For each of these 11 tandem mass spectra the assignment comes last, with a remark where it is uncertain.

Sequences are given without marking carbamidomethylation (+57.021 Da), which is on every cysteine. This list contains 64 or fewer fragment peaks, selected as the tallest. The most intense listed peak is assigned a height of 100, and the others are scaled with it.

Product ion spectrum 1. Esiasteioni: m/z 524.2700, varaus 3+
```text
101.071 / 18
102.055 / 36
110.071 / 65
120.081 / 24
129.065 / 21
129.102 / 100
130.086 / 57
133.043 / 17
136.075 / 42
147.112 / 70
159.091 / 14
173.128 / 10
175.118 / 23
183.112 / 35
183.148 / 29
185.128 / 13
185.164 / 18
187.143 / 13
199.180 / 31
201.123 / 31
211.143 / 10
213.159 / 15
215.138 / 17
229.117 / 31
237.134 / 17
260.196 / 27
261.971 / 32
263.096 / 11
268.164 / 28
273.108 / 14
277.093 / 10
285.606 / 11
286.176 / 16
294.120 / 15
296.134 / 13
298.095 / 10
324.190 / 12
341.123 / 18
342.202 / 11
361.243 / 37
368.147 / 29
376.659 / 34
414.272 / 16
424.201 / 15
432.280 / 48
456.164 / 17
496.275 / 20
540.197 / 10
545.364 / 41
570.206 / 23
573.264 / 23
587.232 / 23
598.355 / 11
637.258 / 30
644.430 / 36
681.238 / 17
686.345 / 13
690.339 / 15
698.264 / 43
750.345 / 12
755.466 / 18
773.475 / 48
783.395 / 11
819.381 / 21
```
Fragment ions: 147.112 -> y1 +K, 260.196 -> y2 +L, 361.243 -> y3 +T, 432.280 -> y4 +A, 545.364 -> y5 +I, 644.430 -> y6 +V, 773.475 -> y7 +E, 296.134 -> b3 +GTH, 456.164 -> b4 +C, 570.206 -> b5 +N, 285.606 -> b5²⁺, 698.264 -> b6 +Q, 129.102 -> y1-H2O, 130.086 -> y1-NH3, 414.272 -> y4-H2O, 755.466 -> y7-H2O, 277.093 -> b5-NH3²⁺, 681.238 -> b6-NH3, 341.123 -> b6-NH3²⁺, 268.164 -> int. IAT-H2O, 286.176 -> int. IAT, 324.190 -> int. EVI-H2O, 342.202 -> int. EVI, 540.197 -> int. HCNQ, 101.071 -> imm Q, 102.055 -> imm E, 110.071 -> imm H, 133.043 -> imm C(cam)
Best hit: GTHCNQVEVIATLK isolated at M+1 - 90%
Explained intensity: 54%

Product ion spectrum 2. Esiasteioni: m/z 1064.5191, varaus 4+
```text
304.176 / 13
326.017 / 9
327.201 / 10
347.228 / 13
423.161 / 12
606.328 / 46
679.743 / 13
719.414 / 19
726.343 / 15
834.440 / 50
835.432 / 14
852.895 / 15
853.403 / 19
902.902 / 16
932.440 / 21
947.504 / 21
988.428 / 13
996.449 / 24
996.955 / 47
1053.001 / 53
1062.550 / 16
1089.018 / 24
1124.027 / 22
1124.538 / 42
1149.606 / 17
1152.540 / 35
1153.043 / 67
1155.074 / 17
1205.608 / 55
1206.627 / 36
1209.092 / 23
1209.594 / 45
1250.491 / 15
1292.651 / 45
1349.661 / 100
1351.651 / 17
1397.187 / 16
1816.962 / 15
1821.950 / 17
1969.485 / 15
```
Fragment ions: 347.228 -> y3 +ISK, 606.328 -> y5 +CV, 719.414 -> y6 +L, 834.440 -> y7 +D, 1205.608 -> y11, 1292.651 -> y12 +S, 1349.661 -> y13 +G, 304.176 -> b2 +FR, 1250.491 -> b10, 852.895 -> b14²⁺, 996.449 -> b17²⁺ +SEA, 1053.001 -> b18²⁺ +I, 1124.027 -> b20²⁺ +AA, 1152.540 -> b21²⁺ +G, 1209.092 -> b22²⁺ +I, 327.201 -> int. NLV, 853.403 -> b14²⁺ isotope, 996.955 -> b17²⁺ isotope, 1124.538 -> b20²⁺ isotope, 1153.043 -> b21²⁺ isotope, 1209.594 -> b22²⁺ isotope
Best hit: FRPDM[Oxidation]EEEEAKNLVSEAIAAGIFNDLGSGSNIDLCVISK - 90%
Precursor error: +0.3 ppm | Explained intensity: 70%

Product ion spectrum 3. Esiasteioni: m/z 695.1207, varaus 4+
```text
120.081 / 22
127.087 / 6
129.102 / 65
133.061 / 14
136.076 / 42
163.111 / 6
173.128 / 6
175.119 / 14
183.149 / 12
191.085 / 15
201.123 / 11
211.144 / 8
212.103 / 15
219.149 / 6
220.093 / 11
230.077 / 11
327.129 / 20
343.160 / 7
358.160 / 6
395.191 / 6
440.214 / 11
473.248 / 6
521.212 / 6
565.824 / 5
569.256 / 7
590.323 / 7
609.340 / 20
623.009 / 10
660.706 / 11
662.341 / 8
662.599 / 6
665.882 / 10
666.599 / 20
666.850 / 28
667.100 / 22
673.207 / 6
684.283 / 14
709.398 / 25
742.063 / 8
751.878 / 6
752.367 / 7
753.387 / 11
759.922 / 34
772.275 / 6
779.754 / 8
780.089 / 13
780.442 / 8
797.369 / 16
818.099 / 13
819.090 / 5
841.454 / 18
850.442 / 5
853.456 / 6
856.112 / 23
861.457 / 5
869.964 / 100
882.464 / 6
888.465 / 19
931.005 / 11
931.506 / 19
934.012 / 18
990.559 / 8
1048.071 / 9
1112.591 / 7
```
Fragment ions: 175.119 -> y1 +R, 473.248 -> y4 +PNS, 565.824 -> y9²⁺, 609.340 -> y10²⁺ +S, 665.882 -> y11²⁺ +L, 709.398 -> y12²⁺ +S, 759.922 -> y13²⁺ +T, 841.454 -> y14²⁺ +Y, 869.964 -> y15²⁺ +G, 934.012 -> y16²⁺ +K, 623.009 -> y16³⁺, 990.559 -> y17²⁺ +L, 660.706 -> y17³⁺, 1048.071 -> y18²⁺ +D, 1112.591 -> y19²⁺ +E, 742.063 -> y19³⁺, 779.754 -> y20³⁺ +L, 818.099 -> y21³⁺ +D, 856.112 -> y22³⁺ +N, 888.465 -> y23³⁺ +P, 666.599 -> y23⁴⁺, 211.144 -> b2 +LP, 440.214 -> b4 +ND, 797.369 -> b7 +LED, 853.456 -> y7-NH3, 861.457 -> y15-NH3²⁺, 183.149 -> a2, 173.128 -> int. SL-CO, 201.123 -> int. SL, 212.103 -> int. PN, 230.077 -> int. ND, 327.129 -> int. PND, 343.160 -> int. NDL, 358.160 -> int. DLE, 569.256 -> int. PNDLE, 684.283 -> int. PNDLED, 120.081 -> imm F, 136.076 -> imm Y, 666.850 -> y23⁴⁺ isotope, 667.100 -> y23⁴⁺ 2nd isotope, 780.089 -> y20³⁺ isotope
Best hit: LPNDLEDLKGYTSLSLFLQRPNSR isolated at M+1 - 90%
Explained intensity: 73%

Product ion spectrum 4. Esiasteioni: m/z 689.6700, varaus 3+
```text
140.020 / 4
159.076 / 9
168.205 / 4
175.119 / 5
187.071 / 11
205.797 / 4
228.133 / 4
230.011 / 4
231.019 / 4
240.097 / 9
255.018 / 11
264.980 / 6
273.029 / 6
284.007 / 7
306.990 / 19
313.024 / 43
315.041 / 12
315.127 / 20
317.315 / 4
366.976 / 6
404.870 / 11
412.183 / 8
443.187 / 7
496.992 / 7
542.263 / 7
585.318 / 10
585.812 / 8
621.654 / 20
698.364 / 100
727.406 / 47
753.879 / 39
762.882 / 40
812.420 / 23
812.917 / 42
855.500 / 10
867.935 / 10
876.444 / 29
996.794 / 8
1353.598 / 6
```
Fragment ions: 175.119 -> y1 +R, 727.406 -> y7, 855.500 -> y8 +K, 585.318 -> y11²⁺ +GQE, 698.364 -> y13²⁺ +PE, 762.882 -> y14²⁺ +E, 812.420 -> y15²⁺ +V, 876.444 -> y16²⁺ +Q, 187.071 -> b2 +DA, 315.127 -> b3 +Q, 443.187 -> b4 +Q, 542.263 -> b5 +V, 753.879 -> y14-H2O²⁺, 867.935 -> y16-NH3²⁺, 159.076 -> a2, 228.133 -> int. QV, 412.183 -> int. PEGQ, 812.917 -> y15²⁺ isotope
Best hit: DAQQVEPEGQEKPSPATVR isolated at M+1 - 90%
Explained intensity: 67%

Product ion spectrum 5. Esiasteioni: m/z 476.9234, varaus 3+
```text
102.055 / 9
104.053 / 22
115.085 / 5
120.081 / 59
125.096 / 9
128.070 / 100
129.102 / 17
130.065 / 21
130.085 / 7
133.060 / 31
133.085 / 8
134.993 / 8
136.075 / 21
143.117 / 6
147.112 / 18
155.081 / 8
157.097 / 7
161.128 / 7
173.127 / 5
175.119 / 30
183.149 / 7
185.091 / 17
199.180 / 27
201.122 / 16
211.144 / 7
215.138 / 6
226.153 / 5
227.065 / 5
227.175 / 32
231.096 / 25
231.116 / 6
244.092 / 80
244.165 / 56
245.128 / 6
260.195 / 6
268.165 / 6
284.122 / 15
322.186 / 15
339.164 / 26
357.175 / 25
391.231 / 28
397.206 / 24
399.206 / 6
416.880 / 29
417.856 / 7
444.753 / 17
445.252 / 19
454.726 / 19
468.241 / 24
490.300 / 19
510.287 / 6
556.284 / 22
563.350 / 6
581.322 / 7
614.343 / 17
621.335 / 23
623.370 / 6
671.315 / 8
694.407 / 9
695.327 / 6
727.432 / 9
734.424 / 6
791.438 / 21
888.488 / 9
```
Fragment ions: 147.112 -> y1 +K, 244.165 -> y2 +P, 391.231 -> y3 +F, 490.300 -> y4 +V, 621.335 -> y5 +M, 734.424 -> y6 +L, 791.438 -> y7 +G, 444.753 -> y8²⁺ +P, 244.092 -> b2 +DQ, 357.175 -> b3 +I, 695.327 -> b7, 129.102 -> y1-H2O, 130.085 -> y1-NH3, 226.153 -> y2-H2O, 227.065 -> b2-NH3, 339.164 -> b3-H2O, 268.165 -> int. PGL, 399.206 -> int. PGLM, 104.053 -> imm M, 120.081 -> imm F, 445.252 -> y8²⁺ isotope
Best hit: DQIPSPGLMVFPK - 99%
Precursor error: +0.1 ppm | Explained intensity: 42%

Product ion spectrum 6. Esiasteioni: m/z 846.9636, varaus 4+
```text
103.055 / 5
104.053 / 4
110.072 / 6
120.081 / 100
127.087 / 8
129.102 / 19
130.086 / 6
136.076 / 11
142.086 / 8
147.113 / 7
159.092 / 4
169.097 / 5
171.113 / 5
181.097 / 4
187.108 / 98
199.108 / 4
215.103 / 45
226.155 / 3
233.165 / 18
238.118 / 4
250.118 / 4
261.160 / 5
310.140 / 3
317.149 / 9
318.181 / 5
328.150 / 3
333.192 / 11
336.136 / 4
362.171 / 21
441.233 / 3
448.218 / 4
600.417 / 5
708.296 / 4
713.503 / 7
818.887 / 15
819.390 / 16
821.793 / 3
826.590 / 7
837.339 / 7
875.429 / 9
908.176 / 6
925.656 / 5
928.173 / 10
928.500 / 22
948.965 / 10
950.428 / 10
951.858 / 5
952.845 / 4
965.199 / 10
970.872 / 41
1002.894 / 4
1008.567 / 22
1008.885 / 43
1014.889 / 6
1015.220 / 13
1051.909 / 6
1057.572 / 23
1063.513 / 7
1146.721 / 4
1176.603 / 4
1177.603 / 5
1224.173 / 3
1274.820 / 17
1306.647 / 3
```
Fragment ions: 147.113 -> y1 +K, 600.417 -> y5, 713.503 -> y6 +L, 826.590 -> y7 +L, 925.656 -> y8 +V, 1274.820 -> y11 +YSV, 908.176 -> y22³⁺, 951.858 -> y23³⁺ +M, 970.872 -> y24³⁺ +G, 1008.567 -> y25³⁺ +L, 215.103 -> b2 +DV, 362.171 -> b3 +F, 129.102 -> y1-H2O, 130.086 -> y1-NH3, 187.108 -> a2, 171.113 -> int. LG, 233.165 -> int. FL-CO, 261.160 -> int. FL, 318.181 -> int. FLG, 336.136 -> int. GMF, 104.053 -> imm M, 110.072 -> imm H, 120.081 -> imm F, 136.076 -> imm Y
Best hit: DVFLGMFLYEYARRHPDYSVVLLLRLAK - 90%
Precursor error: +1.1 ppm | Explained intensity: 59%

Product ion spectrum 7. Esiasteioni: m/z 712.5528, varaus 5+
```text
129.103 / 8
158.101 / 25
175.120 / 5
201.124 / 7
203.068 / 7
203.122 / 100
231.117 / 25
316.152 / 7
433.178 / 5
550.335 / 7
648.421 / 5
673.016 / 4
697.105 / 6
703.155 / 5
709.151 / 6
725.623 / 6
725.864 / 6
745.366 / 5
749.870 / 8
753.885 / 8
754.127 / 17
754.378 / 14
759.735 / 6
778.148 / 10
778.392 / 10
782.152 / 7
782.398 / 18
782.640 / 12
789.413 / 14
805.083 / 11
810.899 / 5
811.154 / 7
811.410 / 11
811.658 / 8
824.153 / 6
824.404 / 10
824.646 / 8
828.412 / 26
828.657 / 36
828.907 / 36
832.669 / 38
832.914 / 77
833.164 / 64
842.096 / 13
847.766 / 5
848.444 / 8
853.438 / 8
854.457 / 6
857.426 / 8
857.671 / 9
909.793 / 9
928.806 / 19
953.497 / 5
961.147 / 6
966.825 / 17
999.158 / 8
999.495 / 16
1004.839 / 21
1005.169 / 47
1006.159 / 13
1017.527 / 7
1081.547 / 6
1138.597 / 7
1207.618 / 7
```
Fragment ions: 175.120 -> y1 +R, 789.413 -> y12²⁺, 953.497 -> y15²⁺ +AEK, 1017.527 -> y16²⁺ +Q, 1138.597 -> y18²⁺ +LE, 805.083 -> y19³⁺ +H, 847.766 -> y20³⁺ +Q, 909.793 -> y21³⁺ +W, 928.806 -> y22³⁺ +G, 966.825 -> y23³⁺ +N, 1004.839 -> y24³⁺ +N, 231.117 -> b2 +MV, 433.178 -> b4 +SD, 203.122 -> a2, 316.152 -> int. SDI, 1005.169 -> y24³⁺ isotope
Best hit: MVSDINNGWQHLEQAEKGYEEWLLNEIRR isolated at M+1 - 75% / MVSDINN[Deamidated]GWQHLEQAEKGYEEWLLNEIRR - 10%

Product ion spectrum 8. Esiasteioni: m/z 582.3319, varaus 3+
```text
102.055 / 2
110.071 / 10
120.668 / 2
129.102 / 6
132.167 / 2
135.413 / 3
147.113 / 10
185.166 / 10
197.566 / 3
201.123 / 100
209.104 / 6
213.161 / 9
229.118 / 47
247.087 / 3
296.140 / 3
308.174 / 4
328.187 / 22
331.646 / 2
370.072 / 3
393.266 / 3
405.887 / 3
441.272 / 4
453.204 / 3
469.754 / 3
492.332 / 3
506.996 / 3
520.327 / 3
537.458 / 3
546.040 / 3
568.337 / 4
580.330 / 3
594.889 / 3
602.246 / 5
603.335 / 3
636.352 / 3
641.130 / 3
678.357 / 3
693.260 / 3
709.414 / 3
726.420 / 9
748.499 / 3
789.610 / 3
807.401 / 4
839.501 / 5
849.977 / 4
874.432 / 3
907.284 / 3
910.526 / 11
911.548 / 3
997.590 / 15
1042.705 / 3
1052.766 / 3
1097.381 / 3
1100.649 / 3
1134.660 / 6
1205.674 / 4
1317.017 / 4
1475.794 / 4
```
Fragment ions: 147.113 -> y1 +K, 568.337 -> y4 +QRH, 726.420 -> y6 +GT, 839.501 -> y7 +L, 910.526 -> y8 +A, 1205.674 -> y11 +AHS, 603.335 -> y11²⁺, 709.414 -> y13²⁺ +LV, 229.118 -> b2 +DI, 328.187 -> b3 +V, 441.272 -> b4 +L, 129.102 -> y1-H2O, 580.330 -> b12-H2O²⁺, 201.123 -> a2, 185.166 -> int. IV-CO, 209.104 -> int. AH, 213.161 -> int. IV, 296.140 -> int. AHS, 308.174 -> int. VAH, 110.071 -> imm H
Best hit: DIVLVAHSALGTQRHK - 99%
Precursor error: -0.3 ppm | Explained intensity: 68%

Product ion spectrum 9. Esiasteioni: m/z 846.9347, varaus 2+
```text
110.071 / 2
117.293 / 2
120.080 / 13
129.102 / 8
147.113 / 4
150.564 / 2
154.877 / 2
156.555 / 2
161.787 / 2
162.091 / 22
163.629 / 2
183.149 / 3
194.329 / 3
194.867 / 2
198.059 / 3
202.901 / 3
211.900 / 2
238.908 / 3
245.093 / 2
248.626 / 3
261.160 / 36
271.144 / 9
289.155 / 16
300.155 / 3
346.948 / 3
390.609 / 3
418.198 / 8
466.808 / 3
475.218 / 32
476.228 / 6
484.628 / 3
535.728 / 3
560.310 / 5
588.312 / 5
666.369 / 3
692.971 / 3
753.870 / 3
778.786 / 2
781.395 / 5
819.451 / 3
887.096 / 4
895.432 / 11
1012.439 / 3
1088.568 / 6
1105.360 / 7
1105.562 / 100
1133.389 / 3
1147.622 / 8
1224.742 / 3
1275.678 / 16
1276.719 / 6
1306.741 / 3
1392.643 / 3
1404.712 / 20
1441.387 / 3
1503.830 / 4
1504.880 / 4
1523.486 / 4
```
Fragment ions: 147.113 -> y1 +K, 666.369 -> y5, 781.395 -> y6 +D, 895.432 -> y7 +N, 1105.562 -> y9 +PI, 1275.678 -> y11 +GL, 1404.712 -> y12 +E, 289.155 -> b2 +[Acetyl]-FV, 418.198 -> b3 +E, 475.218 -> b4 +G, 588.312 -> b5 +L, 129.102 -> y1-H2O, 271.144 -> b2-H2O, 162.091 -> a1, 261.160 -> a2, 560.310 -> a5, 300.155 -> int. EGL, 120.080 -> imm F
Best hit: [Acetyl]-FVEGLPINDFSREK - 99%
Precursor error: +1.7 ppm | Explained intensity: 70%

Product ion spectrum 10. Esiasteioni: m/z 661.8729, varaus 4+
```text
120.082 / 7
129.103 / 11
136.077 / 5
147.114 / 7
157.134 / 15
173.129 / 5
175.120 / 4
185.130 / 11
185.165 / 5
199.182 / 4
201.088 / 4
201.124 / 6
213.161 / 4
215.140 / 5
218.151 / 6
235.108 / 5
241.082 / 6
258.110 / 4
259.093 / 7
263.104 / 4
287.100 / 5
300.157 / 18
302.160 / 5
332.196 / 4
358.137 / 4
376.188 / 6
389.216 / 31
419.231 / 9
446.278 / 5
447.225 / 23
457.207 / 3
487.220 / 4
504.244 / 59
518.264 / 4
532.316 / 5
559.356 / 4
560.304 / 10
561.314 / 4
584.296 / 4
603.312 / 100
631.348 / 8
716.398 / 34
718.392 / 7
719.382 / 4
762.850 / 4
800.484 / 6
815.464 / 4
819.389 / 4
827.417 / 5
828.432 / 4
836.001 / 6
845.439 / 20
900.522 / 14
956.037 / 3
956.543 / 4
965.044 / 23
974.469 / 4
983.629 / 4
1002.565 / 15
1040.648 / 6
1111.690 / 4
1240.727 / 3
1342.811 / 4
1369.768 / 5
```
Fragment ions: 147.114 -> y1 +K, 218.151 -> y2 +A, 332.196 -> y3 +N, 389.216 -> y4 +G, 504.244 -> y5 +D, 603.312 -> y6 +V, 302.160 -> y6²⁺, 716.398 -> y7 +I, 845.439 -> y8 +E, 185.130 -> b2 +AL, 300.157 -> b3 +D, 447.225 -> b4 +F, 631.348 -> b6 +IA, 1002.565 -> b10, 1342.811 -> b13 +KLV, 800.484 -> b16²⁺ +SIG, 836.001 -> b17²⁺ +A, 900.522 -> b18²⁺ +E, 965.044 -> b19²⁺ +E, 129.103 -> y1-H2O, 201.124 -> y2-NH3, 487.220 -> y5-NH3, 956.037 -> b19-H2O²⁺, 157.134 -> a2, 419.231 -> a4, 185.165 -> int. LV-CO, 201.088 -> int. AE, 213.161 -> int. LV, 235.108 -> int. DF-CO, 241.082 -> int. EE-H2O, 258.110 -> int. GAE, 259.093 -> int. EE, 263.104 -> int. DF, 287.100 -> int. DGN, 358.137 -> int. DGNA, 376.188 -> int. LDF, 120.082 -> imm F, 956.543 -> b19-H2O²⁺ isotope
Best hit: ALDFIASKGVKLVSIGAEEIVDGNAK - 99%
Precursor error: +5.3 ppm | Explained intensity: 81%

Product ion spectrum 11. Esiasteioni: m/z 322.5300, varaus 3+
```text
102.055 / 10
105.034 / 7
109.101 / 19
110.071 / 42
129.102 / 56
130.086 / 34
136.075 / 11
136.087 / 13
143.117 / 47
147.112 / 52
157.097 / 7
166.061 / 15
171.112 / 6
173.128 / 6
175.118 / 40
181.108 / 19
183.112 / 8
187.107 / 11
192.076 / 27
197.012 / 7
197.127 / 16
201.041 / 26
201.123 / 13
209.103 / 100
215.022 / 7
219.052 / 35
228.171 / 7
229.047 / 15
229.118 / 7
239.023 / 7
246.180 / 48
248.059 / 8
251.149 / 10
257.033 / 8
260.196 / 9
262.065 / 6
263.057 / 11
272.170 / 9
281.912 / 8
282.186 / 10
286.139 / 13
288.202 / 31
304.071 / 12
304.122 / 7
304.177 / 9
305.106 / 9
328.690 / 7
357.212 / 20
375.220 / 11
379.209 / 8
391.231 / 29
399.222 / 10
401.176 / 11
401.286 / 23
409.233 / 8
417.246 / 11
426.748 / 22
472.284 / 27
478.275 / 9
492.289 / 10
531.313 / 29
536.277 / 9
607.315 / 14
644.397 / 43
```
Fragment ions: 147.112 -> y1 +K, 246.180 -> y2 +V, 375.220 -> y3 +Q[Deamidated], 531.313 -> y5 +GV, 644.397 -> y6 +L, 391.231 -> y7²⁺ +H, 426.748 -> y8²⁺ +A, 492.289 -> b5, 129.102 -> y1-H2O, 130.086 -> y1-NH3, 228.171 -> y2-H2O, 357.212 -> y3-H2O, 304.177 -> b3-H2O, 286.139 -> int. GVQ[Deamidated], 379.209 -> int. AHLG, 399.222 -> int. LGVQ[Deamidated], 110.071 -> imm H
Best hit: LAHLGVQ[Deamidated]VK - 99%
Precursor error: -2.5 ppm | Explained intensity: 37%

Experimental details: Sample from Homo sapiens. Proteolysis was carried out with trypsin. For these spectra the fragmentation method was HCD.